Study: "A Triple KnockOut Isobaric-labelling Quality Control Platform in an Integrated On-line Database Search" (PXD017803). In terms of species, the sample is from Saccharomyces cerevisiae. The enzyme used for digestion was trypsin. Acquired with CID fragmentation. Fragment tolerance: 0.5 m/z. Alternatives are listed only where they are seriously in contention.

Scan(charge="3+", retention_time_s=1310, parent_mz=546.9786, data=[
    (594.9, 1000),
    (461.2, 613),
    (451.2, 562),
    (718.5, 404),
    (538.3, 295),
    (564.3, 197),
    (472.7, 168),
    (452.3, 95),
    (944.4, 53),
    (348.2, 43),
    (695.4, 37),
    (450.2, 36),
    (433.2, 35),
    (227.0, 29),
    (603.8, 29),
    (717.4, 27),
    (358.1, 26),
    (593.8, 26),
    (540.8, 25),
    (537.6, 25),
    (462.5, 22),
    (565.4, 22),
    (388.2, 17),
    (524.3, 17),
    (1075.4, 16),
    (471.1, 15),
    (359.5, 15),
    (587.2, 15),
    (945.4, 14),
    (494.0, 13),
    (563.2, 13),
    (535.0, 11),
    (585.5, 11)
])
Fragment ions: 451.2 (y1); 564.3 (y2); 695.4 (y3); 348.2 (y3++); 461.2 (y5++); 603.8 (y8++); 587.2 (b4); 718.5 (b5); 944.4 (b7); 472.7 (b7++); 1075.4 (b8); 538.3 (b8++); 594.9 (b9++); 452.3 (y1 isotope); 565.4 (y2 isotope); 945.4 (b7 isotope)
Best candidate: (+304.21)-GAPGMPEMLK(+304.21)
Estimated confidence: firm
Competing matches: n/a
PTMs: an iTRAQ 8-plex tag on the N-terminus and an iTRAQ 8-plex tag on K10 | Molecular formula: C58[13C]14H123N17[15N]2O19S2 | Monoisotopic mass: 1637.9094 Da | Measured neutral mass: 1637.914 Da | Order not fixed by the main ion series: G1-A2, P3-G4, P6-E7